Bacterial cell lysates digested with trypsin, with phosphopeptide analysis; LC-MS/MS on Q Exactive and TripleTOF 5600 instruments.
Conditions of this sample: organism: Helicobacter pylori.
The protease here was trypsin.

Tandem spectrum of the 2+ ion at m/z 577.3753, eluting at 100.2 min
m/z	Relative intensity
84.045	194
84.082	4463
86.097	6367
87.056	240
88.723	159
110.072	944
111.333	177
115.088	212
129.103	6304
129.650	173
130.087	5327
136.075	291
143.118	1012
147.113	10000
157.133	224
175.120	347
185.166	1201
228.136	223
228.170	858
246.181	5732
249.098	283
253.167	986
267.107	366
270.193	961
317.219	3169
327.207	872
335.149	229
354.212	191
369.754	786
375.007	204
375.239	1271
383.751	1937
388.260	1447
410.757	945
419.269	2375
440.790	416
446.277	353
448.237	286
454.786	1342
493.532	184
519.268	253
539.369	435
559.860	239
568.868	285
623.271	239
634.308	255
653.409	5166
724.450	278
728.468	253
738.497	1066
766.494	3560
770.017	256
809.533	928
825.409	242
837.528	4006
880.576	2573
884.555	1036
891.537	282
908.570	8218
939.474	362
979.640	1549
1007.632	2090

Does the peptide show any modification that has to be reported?
Nope.

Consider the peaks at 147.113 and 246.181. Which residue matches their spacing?
It works out to 99.068, which fits valine (V) (residue mass 99.068).

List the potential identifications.
LRGVLNIAAVK (secure)

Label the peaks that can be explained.
Imm-K-NH3 = 84.082 | Imm-L/I = 86.097 | Imm-N = 87.056 | y1-H2O+ = 129.103 | y1-NH3+ = 130.087 | y1+ = 147.113 | int(LN) = 228.136 | y2-H2O+ = 228.170 | y2+ = 246.181 | b2-NH3+ = 253.167 | b2+ = 270.193 | y3+ = 317.219 | b6++ = 327.207 | b7-NH3++ = 375.239 | b7++ = 383.751 | y4+ = 388.260 | b8-NH3++ = 410.757 | b8++ = 419.269 | b9-NH3++ = 446.277 | b9++ = 454.786 | b5+ = 539.369 | parent-NH3++ = 568.868 | b6+ = 653.409 | y7+ = 728.468 | a7+ = 738.497 | b7+ = 766.494 | a8+ = 809.533 | b8+ = 837.528 | a9+ = 880.576 | y9+ = 884.555 | b9-NH3+ = 891.537 | b9+ = 908.570 | a10+ = 979.640 | b10+ = 1007.632

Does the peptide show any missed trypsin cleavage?
Total missed: 1 (after R2).

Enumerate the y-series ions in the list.
y1, y2, y3, y4, y7 and y9.